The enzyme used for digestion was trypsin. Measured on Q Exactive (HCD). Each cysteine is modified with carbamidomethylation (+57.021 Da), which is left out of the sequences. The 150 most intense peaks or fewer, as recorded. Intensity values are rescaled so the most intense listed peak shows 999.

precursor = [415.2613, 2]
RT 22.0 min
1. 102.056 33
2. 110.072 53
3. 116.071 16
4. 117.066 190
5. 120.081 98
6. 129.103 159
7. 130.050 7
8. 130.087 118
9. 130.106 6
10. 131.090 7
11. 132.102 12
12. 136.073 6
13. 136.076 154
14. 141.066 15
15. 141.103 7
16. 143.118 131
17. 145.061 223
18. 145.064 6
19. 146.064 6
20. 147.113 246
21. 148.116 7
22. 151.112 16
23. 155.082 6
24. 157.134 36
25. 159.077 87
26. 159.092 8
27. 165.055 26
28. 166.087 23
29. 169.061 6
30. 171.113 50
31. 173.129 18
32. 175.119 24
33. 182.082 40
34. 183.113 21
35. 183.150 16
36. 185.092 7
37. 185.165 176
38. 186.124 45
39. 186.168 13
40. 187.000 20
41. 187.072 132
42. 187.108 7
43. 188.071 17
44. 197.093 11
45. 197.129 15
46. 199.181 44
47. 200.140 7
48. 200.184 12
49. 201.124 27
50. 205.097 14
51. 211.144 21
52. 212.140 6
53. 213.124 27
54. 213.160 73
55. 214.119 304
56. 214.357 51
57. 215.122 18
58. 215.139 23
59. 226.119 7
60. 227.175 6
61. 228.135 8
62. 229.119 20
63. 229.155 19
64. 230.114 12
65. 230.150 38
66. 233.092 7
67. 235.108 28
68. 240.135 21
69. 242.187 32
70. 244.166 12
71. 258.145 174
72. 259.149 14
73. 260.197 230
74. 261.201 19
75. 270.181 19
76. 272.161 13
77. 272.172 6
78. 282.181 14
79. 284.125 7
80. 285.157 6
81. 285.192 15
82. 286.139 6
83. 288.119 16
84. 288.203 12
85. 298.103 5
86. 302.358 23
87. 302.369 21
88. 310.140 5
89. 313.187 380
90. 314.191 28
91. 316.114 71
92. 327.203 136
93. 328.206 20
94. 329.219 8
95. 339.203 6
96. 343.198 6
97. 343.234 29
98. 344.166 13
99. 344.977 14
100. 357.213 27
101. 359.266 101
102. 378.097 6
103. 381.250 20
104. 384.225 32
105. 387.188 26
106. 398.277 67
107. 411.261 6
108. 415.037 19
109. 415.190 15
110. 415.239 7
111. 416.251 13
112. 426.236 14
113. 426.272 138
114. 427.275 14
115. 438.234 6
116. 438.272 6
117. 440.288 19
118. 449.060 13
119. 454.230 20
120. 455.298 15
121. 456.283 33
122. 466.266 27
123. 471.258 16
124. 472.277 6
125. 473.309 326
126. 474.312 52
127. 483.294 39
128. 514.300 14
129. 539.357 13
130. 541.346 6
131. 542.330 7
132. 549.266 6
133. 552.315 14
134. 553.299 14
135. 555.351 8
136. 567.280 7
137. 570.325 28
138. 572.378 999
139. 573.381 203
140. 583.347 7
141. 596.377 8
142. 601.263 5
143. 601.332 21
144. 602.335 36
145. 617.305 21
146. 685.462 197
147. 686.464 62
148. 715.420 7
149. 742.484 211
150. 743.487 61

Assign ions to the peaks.
* 117.07 = a2
* 129.10 = y1-H2O
* 130.09 = y1-NH3
* 130.11 = y1-H2O iso1
* 131.09 = y1-NH3 iso1
* 143.12 = int GI-CO
* 145.06 = b2
* 146.06 = b2 iso1
* 147.11 = y1
* 148.12 = y1 iso1
* 171.11 = int GI
* 185.17 = int IV-CO
* 186.12 = int VN-CO
* 186.17 = int IV-CO iso1
* 213.16 = int IV
* 214.12 = int VN
* 215.12 = int VN iso1
* 230.15 = a3
* 240.14 = b3-H2O
* 242.19 = y2-H2O
* 258.15 = b3
* 259.15 = b3 iso1
* 260.20 = y2
* 261.20 = y2 iso1
* 270.18 = int GIV
* 313.19 = int VNV
* 314.19 = int VNV iso1
* 327.20 = int IVN
* 328.21 = int IVN iso1
* 329.22 = a4
* 339.20 = b4-H2O
* 343.23 = y6++
* 357.21 = b4
* 359.27 = y3
* 384.23 = int GIVN
* 426.27 = int IVNV
* 427.28 = int IVNV iso1
* 454.23 = b5-NH3
* 455.30 = y4-H2O
* 456.28 = y4-NH3
* 471.26 = b5
* 473.31 = y4
* 474.31 = y4 iso1
* 542.33 = a6
* 552.32 = b6-H2O
* 553.30 = b6-NH3
* 555.35 = y5-NH3
* 570.33 = b6
* 572.38 = y5
* 573.38 = y5 iso1
* 685.46 = y6
* 686.46 = y6 iso1
* 742.48 = y7
* 743.49 = y7 iso1

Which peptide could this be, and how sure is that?
SGIVNVIK (prob. 0.99)